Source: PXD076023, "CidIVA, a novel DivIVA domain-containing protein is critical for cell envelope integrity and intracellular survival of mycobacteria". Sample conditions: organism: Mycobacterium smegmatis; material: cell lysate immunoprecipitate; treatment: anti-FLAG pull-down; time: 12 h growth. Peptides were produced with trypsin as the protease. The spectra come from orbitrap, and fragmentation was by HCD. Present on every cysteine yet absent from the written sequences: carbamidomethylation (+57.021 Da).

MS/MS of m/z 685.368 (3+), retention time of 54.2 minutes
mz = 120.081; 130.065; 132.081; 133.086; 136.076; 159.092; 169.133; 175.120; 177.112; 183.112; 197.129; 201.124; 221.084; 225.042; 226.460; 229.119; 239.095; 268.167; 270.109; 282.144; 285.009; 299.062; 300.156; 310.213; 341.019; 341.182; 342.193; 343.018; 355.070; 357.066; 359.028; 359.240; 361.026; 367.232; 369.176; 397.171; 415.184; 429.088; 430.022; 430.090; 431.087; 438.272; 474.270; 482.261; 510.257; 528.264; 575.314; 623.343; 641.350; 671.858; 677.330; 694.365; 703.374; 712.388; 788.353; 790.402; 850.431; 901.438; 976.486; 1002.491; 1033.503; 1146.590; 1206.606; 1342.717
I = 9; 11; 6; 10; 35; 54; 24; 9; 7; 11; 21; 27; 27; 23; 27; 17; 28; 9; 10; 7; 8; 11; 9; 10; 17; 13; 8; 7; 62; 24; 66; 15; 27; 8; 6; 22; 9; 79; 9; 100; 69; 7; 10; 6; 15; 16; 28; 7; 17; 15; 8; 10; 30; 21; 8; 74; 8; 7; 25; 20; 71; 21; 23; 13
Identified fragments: {"159.09": "immonium W", "175.12": "y1", "201.12": "a2", "229.12": "b2", "268.17": "internal-APV", "282.14": "b3-H2O", "300.16": "b3", "310.21": "internal-PVL", "359.24": "y3", "367.23": "internal-PVLG", "397.17": "b4-H2O", "415.18": "b4", "474.27": "y4", "510.26": "b5-H2O", "528.26": "b5", "575.31": "y5", "641.35": "b6", "671.86": "y12²⁺", "703.37": "y6", "712.39": "b7", "790.40": "y7", "976.49": "y8", "1033.50": "y9", "1146.59": "y10", "1342.72": "y12"}
Top hit: EVADLIAPVLGWSQTDIAR
Certainty: 99%
Calculated mass: 2053.0844 Da
Matched intensity: 39%
Bond coverage: 15 of 18
Measured neutral mass: 2053.082 Da
Stretches of unproven order: E1-V2, P8-V9, I17-A18